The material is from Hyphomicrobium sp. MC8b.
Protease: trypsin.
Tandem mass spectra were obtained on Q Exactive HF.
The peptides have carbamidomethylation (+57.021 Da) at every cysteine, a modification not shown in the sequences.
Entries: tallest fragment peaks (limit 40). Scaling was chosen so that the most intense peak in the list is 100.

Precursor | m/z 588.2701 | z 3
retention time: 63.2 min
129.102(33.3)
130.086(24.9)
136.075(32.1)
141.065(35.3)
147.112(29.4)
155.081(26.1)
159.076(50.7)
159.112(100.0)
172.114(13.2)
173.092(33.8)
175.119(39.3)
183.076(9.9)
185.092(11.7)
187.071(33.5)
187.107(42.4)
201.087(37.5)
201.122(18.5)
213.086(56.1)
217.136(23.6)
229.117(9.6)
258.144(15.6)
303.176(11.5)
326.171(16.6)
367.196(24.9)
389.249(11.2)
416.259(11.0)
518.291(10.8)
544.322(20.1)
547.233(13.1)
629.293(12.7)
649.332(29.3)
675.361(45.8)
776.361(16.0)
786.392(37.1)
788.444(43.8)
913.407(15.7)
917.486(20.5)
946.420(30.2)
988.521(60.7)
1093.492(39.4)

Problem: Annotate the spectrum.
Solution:
y1 +R: 175.119
y3 +TL: 389.249
y4 +E: 518.291
y5 +M: 649.332
y6 +H: 786.392
y7 +C: 946.420
y8 +F: 1093.492
b2 +GE: 187.071
a2: 159.076
PDI internal: 326.171

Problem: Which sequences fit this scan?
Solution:
1. GEGTPDIFCHMETLR [very high, 99%]

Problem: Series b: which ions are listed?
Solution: b2.

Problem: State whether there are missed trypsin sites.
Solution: It has none.